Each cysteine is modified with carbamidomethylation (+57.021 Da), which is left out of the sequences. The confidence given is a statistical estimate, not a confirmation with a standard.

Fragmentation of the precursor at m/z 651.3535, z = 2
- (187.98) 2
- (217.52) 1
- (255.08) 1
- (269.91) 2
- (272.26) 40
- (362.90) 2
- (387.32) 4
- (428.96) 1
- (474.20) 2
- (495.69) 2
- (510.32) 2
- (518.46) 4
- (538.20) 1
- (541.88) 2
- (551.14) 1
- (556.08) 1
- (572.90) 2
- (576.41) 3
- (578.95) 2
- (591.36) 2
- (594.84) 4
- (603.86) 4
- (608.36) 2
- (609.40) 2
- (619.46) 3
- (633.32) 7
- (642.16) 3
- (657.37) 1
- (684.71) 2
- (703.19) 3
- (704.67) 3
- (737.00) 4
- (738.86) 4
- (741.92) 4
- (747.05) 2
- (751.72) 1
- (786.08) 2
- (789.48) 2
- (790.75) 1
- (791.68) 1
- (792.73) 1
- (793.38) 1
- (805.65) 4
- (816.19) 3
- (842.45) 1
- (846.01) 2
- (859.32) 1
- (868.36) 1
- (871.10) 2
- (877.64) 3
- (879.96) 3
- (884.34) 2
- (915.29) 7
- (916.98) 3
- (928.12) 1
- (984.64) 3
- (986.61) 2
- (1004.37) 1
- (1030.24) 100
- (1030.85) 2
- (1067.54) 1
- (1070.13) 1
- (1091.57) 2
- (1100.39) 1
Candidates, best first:
#1 IPDVMFIVDPR	confident
Modifications: none
Explained intensity: 57%
Bonds covered: 5 of 10
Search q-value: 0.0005
What each peak is: 1030.24 (b9), 272.26 (y2), 915.29 (b8), 594.84 (y10(2+)), 387.32 (y3), 703.19 (b6), 1091.57 (y9)

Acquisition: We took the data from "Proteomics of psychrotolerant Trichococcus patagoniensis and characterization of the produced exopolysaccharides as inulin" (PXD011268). Species sampled: Trichococcus patagoniensis. The proteins were cleaved with trypsin. The fragmentation method was CID, and the measurements were made on LTQ Orbitrap. Fragment tolerance: 0.5 m/z.